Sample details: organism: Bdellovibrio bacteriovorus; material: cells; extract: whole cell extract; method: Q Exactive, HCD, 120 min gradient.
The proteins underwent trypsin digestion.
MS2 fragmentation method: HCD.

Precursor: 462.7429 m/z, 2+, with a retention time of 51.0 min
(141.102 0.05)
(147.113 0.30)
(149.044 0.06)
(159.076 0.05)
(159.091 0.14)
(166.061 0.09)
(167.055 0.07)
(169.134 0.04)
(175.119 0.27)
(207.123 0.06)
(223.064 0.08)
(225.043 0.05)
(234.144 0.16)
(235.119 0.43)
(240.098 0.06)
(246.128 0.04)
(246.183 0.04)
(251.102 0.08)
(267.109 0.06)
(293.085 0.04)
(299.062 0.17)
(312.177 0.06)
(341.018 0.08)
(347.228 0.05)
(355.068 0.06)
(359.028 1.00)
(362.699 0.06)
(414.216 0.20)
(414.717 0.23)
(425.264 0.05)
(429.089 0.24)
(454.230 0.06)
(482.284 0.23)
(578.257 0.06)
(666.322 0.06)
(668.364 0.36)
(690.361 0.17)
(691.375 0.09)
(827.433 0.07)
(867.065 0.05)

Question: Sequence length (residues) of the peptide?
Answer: Number of residues: 8.

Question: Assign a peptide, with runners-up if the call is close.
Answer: PHEVDLSK
Confidence in the match: almost certain, 98%

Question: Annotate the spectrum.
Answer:
m/z 235.12: b2
m/z 147.11: y1
m/z 414.22: y7^2
m/z 690.36: y6
m/z 234.14: y2
m/z 207.12: a2
m/z 578.26: b5
m/z 454.23: p-17^2
m/z 347.23: y3

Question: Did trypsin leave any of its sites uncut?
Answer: It has none.

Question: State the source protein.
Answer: Long-chain-fatty-acid--CoA ligase (fadD, Q6MM42, Bdellovibrio bacteriovorus), residues 14 to 21.

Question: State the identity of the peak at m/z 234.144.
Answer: m/z: 234.144 | Ion: y2 | Description: the last 2 residues (SK), charge 1+